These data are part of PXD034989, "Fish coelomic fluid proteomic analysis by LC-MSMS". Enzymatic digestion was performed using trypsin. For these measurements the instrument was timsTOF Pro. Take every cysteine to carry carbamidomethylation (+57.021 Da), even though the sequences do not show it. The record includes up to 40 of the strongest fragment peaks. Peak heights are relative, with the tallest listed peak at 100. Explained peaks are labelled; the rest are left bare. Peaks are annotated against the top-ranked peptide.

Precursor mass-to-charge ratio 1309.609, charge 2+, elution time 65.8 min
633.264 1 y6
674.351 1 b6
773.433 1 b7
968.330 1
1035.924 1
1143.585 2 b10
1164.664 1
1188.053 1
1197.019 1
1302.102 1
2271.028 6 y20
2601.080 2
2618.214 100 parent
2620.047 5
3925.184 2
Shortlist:
#1 VFTPTQVQNQPTSIEWEGCDPGK (confidence 60%)